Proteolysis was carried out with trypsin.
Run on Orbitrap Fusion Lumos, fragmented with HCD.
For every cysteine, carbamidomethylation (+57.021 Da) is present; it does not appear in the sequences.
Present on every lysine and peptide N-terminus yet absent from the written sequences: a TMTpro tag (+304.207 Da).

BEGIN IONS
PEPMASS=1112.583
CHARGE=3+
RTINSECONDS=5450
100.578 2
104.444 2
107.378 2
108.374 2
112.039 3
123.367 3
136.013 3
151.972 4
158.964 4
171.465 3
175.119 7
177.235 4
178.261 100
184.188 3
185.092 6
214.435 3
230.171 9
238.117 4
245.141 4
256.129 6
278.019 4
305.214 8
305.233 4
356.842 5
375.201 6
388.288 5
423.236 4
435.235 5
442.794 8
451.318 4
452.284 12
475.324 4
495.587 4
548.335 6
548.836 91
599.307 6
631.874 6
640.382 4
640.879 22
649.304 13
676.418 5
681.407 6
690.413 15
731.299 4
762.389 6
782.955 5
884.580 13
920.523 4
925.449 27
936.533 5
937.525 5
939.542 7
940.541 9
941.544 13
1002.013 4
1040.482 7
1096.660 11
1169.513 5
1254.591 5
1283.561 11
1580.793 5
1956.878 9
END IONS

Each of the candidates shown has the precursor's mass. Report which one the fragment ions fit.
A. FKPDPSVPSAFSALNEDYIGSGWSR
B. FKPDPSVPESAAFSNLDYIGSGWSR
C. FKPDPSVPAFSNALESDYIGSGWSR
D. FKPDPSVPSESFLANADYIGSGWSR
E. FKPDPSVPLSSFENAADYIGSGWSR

Which one? A, FKPDPSVPSAFSALNEDYIGSGWSR.

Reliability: very strong
Explained peaks:
mz,ion
175.119,y1
185.092,int(PS)
238.117,int(PSA-H2O)
256.129,int(PSA)
305.214,intact tag
442.794,b2^2
452.284,b1
548.836,b4^2
631.874,b6-H2O^2
640.879,b6^2
649.304,y6
681.407,b7-H2O^2
690.413,b7^2
762.389,y7
884.580,b2
925.449,y8
1040.482,y9
1096.660,b4
1169.513,y10
1283.561,y11
1956.878,y18